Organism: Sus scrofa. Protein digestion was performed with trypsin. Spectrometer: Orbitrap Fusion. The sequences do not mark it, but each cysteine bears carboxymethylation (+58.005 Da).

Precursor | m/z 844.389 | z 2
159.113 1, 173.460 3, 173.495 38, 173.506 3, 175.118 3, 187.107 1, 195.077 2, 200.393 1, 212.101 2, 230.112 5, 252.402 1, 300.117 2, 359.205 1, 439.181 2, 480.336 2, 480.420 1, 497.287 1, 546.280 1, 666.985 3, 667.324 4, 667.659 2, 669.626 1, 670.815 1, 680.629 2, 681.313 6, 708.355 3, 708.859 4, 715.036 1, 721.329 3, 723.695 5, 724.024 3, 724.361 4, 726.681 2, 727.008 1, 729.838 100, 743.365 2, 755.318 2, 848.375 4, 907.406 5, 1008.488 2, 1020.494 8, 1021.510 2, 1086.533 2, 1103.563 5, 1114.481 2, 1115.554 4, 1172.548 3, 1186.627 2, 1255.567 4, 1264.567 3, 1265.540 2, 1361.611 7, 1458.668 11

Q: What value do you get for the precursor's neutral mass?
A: 1686.763 Da; that is (m/z − 1.00728) times 2.

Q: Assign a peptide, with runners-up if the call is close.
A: TQPPEDISCIAWNR [firm]

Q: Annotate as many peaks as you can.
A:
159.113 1 unassigned, 173.460 3 unassigned, 173.495 38 unassigned, 173.506 3 unassigned, 175.118 3 y1, 187.107 1 unassigned, 195.077 2 unassigned, 200.393 1 unassigned, 212.101 2 b2-H2O, 230.112 5 b2, 252.402 1 unassigned, 300.117 2 unassigned, 359.205 1 unassigned, 439.181 2 int(PPED), 480.336 2 unassigned, 480.420 1 unassigned, 497.287 1 unassigned, 546.280 1 y4, 666.985 3 unassigned, 667.324 4 unassigned, 667.659 2 unassigned, 669.626 1 unassigned, 670.815 1 unassigned, 680.629 2 unassigned, 681.313 6 y11++, 708.355 3 unassigned, 708.859 4 unassigned, 715.036 1 unassigned, 721.329 3 y12-NH3++, 723.695 5 unassigned, 724.024 3 unassigned, 724.361 4 unassigned, 726.681 2 unassigned, 727.008 1 unassigned, 729.838 100 y12++, 743.365 2 unassigned, 755.318 2 unassigned, 848.375 4 unassigned, 907.406 5 y7, 1008.488 2 unassigned, 1020.494 8 y8, 1021.510 2 unassigned, 1086.533 2 unassigned, 1103.563 5 unassigned, 1114.481 2 unassigned, 1115.554 4 unassigned, 1172.548 3 unassigned, 1186.627 2 unassigned, 1255.567 4 unassigned, 1264.567 3 y10, 1265.540 2 unassigned, 1361.611 7 y11, 1458.668 11 y12

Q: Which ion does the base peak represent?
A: m/z 729.838 is labelled y12++, which refers to the last 12 residues (PPEDISCIAWNR), charge 2+.

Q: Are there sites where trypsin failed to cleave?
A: Zero.

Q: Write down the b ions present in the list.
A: b2.